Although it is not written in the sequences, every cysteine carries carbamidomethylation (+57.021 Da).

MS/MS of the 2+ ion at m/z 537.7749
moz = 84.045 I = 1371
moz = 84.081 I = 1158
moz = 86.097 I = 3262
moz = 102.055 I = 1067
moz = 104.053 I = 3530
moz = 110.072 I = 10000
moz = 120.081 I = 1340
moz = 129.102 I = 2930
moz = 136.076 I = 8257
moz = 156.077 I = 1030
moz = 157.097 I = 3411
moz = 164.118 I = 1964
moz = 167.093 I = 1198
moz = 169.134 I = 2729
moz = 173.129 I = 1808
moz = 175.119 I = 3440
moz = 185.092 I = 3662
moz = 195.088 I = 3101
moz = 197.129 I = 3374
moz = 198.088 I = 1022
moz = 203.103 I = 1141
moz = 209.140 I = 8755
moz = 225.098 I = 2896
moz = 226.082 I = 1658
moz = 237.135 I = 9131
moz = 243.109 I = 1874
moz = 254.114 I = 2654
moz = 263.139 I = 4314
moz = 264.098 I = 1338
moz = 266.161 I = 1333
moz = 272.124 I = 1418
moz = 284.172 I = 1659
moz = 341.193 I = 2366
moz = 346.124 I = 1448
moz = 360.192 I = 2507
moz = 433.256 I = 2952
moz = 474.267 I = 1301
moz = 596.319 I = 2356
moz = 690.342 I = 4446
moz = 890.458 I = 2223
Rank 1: SPSISEIADR [99%]
Formula: C44H75N13O18 | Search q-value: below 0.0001 | Measured neutral mass: 1073.535 Da
Ion assignments: 84.045: E-H2O immonium | 86.097: L/I immonium | 102.055: E immonium | 157.097: a2 | 175.119: y1 | 185.092: b2 | 254.114: b3-H2O | 272.124: b3 | 474.267: y4 | 690.342: y6 | 890.458: y8

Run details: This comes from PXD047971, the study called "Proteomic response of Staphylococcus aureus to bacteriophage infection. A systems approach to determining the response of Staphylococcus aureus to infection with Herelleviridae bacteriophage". The sample derives from Staphylococcus aureus. Recorded for this sample: strain: SA191REV (sequence type 239); material: cells; medium: LB. enzyme=trypsin. Spectra were acquired on Q Exactive HF.